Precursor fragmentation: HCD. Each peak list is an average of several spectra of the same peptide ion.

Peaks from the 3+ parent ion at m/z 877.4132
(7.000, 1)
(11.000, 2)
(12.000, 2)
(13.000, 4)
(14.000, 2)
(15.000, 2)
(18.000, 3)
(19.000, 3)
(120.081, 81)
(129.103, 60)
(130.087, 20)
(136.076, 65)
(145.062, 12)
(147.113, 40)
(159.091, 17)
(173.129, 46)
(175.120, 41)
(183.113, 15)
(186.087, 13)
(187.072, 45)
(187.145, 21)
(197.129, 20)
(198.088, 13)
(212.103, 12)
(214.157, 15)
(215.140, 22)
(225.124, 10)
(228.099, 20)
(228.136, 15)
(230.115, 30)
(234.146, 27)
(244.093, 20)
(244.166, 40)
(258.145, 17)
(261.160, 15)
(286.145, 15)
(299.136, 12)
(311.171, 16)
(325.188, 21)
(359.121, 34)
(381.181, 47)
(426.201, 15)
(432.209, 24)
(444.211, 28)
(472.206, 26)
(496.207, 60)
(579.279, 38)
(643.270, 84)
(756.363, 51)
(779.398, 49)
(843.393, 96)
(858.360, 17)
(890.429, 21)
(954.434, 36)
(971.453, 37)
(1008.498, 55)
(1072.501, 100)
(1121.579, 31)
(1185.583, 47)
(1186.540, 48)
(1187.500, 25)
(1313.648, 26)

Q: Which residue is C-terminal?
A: Lysine, written K.

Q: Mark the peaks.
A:
120.08,F immonium
129.10,y_1-H2O+
130.09,y_1-NH3+
147.11,y_1+
186.09,internal NA
187.07,b_2+
187.15,internal LT-CO
197.13,internal LT-H2O
212.10,internal TQ-H2O
215.14,internal LT
228.14,internal IN
230.12,internal TQ
234.15,y_2+
244.09,internal AN[+0.9840]G
261.16,internal IF
286.15,internal N[+0.9840]GI
359.12,b_4+
381.18,y_3+
432.21,y_4-CH4SO+
444.21,a_5+
472.21,b_5+
496.21,y_4+
579.28,y_5-CH4SO+
643.27,y_5+
756.36,y_6+
779.40,y_7-CH4SO+
843.39,y_7+
858.36,b_9+
954.43,y_8-NH3+
971.45,y_8+
1008.50,y_9-CH4SO+
1072.50,y_9+
1121.58,y_10-CH4SO+
1185.58,y_10+
1313.65,y_11+

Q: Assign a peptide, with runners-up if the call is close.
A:
#1 DAN[+0.9840]GINSNATSASLQLTQSIFDM[+15.9949]SK 98%

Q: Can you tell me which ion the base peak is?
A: m/z 1072.501 = y_9+; the last 9 residues (TQSIFDMSK), charge 1+.

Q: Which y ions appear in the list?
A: y1, y2, y3, y4, y5, y6, y7, y8, y9, y10 and y11.